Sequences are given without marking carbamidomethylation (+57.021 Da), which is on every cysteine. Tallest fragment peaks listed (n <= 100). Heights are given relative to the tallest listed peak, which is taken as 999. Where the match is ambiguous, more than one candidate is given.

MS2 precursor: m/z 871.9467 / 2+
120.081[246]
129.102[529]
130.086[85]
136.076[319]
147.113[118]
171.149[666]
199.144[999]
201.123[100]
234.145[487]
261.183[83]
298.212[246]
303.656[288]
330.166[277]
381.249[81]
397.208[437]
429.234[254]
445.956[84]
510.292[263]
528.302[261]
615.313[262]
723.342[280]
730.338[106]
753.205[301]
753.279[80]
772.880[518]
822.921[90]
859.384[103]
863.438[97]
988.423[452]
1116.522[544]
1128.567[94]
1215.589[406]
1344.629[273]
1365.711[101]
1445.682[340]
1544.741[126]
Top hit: VVVTEVKEEDAFYSK
How sure: 0.99
Chemical formula: C79H123N17O27
Precursor mass error: +0.8 ppm
Backbone bonds with an ion: 12 of 14
Protein's organism: Homo sapiens
Observed mass: 1741.879 Da
Order not shown by the fragments: A11-F12
Assigned peaks:
120.08	Imm-F
129.10	y(1)-H2O+
130.09	y(1)-NH3+
136.08	Imm-Y
147.11	y(1)+
171.15	a(2)+
199.14	b(2)+
201.12	int(VT)
234.15	y(2)+
298.21	b(3)+
330.17	int(VTE)
381.25	b(4)-H2O+
397.21	y(3)+
429.23	int(VVTE)
510.29	b(5)-H2O+
528.30	b(5)+
615.31	y(5)+
723.34	y(12)++
730.34	y(6)+
772.88	y(13)++
859.38	y(7)+
863.44	parent-NH3++
988.42	y(8)+
1116.52	y(9)+
1128.57	b(10)+
1215.59	y(10)+
1344.63	y(11)+
1445.68	y(12)+
1544.74	y(13)+

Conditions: Enzyme: trypsin. Fragmentation: HCD.